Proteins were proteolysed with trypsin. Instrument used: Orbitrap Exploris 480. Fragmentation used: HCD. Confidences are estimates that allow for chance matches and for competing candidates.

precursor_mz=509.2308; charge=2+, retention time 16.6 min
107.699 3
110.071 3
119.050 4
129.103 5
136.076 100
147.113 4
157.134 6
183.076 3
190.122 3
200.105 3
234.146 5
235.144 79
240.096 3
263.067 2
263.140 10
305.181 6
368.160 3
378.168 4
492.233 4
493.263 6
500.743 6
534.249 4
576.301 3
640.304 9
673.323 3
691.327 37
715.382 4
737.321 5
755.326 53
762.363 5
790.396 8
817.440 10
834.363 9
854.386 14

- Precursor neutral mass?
  From (m/z − 1.00728) × 2 we get 1016.447 Da.

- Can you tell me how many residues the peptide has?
  9 residues long.

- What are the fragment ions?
  147.11 y1 +K
234.15 y2 +S
305.18 y3 +A
493.26 y5 +ST
640.30 y6 +M(+15.99)
755.33 y7 +D
854.39 y8 +V
263.14 b2 +YV
378.17 b3 +D
129.10 y1-H2O
576.30 y6-CH4SO
691.33 y7-CH4SO
737.32 y7-H2O
790.40 y8-CH4SO
235.14 a2
136.08 imm. Y

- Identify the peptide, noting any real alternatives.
  YVDM(+15.99)STASK
Confidence in the match: 99%

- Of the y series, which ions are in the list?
  y1, y2, y3, y5, y6, y7 and y8.

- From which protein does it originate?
  Oligomycin sensitivity conferral protein (RvY_00947-1, A0A1D1UIK7, Ramazzottius varieornatus), residues 201 to 209 (other genes whose proteins hold it: 1).